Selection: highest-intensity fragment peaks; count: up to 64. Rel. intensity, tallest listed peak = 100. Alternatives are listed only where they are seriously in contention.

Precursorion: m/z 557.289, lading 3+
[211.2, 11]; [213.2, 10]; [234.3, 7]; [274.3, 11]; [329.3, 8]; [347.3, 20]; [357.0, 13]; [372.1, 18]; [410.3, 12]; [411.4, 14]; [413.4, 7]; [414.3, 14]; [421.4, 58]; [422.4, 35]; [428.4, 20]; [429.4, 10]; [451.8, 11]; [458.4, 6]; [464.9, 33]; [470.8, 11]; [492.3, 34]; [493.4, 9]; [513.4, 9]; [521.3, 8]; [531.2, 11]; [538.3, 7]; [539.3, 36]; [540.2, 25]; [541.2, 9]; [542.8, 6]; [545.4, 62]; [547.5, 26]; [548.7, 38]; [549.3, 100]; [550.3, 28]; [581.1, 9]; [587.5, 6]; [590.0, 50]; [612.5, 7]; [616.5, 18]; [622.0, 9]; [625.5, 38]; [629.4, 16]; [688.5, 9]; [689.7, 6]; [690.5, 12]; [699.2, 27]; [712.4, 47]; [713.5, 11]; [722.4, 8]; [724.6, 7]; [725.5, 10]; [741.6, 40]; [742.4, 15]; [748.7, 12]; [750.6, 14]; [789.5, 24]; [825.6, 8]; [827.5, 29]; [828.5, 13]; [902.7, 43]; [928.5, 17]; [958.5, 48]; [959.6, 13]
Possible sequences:
#1 VAGTVSNLTDYGAFVR (0.99)
Formula: C74H116N20O24 | Calculated monoisotopic mass: 1668.8471 Da | Share of listed intensity explained: 58% | Bond coverage: 12 of 15 | Precursor neutral mass: 1668.845 Da
Peak identities: [(549.3, "y5"), (421.4, "y3"), (590.0, "b12(2+)"), (958.5, "b10"), (712.4, "y6"), (625.5, "b13(2+)"), (492.3, "y4"), (464.9, "y8(2+)"), (827.5, "y7"), (550.3, "y5 M+1"), (699.2, "b14(2+)"), (428.4, "b5"), (616.5, "b13-18(2+)"), (372.1, "b8(2+)"), (928.5, "y8"), (629.4, "b7"), (414.3, "y7(2+)"), (750.6, "y14(2+)"), (959.6, "b10 M+1"), (828.5, "y7 M+1"), (410.3, "b5-18"), (748.7, "b15(2+)"), (274.3, "y2"), (470.8, "b10-18(2+)"), (211.2, "y3(2+) or b3-17"), (713.5, "y6 M+1"), (581.1, "b12-18(2+)"), (622.0, "y11(2+)"), (493.4, "y4 M+1"), (521.3, "y9(2+)"), (329.3, "b4"), (825.6, "b9-18"), (413.4, "b9-18(2+)")]

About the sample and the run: The study's record names Bathymodiolus thermophilus and Bathymodiolus azoricus. Recorded for this sample: material: gill tissue. Protein digestion was performed with trypsin. Low-resolution MS/MS; allow 0.5 m/z on fragment masses.